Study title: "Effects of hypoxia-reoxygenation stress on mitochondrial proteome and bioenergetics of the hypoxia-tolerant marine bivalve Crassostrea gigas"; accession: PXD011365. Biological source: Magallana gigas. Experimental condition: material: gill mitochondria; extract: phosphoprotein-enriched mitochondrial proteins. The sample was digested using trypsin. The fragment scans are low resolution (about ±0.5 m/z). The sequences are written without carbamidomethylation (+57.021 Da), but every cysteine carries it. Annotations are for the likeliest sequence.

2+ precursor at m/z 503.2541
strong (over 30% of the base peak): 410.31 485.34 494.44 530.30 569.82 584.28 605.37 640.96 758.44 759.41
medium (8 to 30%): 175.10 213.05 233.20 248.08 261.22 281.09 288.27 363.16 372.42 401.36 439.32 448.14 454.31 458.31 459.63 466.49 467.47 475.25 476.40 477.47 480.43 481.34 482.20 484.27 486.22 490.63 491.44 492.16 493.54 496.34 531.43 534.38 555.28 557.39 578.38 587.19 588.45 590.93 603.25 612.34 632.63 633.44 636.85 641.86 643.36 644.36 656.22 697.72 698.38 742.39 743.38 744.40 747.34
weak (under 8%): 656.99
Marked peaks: 175.10 = y1 +R, 288.27 = y2 +L, 401.36 = y3 +I, 530.30 = y4 +E, 643.36 = y5 +L, 758.44 = y6 +D, 248.08 = b2 +SC, 363.16 = b3 +D, 605.37 = b5 +LE, 458.31 = b4-H2O, 587.19 = b5-H2O, 494.44 = parent-H2O^2, 531.43 = y4 13C, 644.36 = y5 13C, 759.41 = y6 13C
First choice: SCDLEILR [99%]
Modifications: only the fixed ones
Precursor mass error: -2.4 ppm
Explained intensity: 33%
Cleavages seen: 6 of 7
Observed mass: 1004.494 Da
Residues the ladder does not order: S1-C2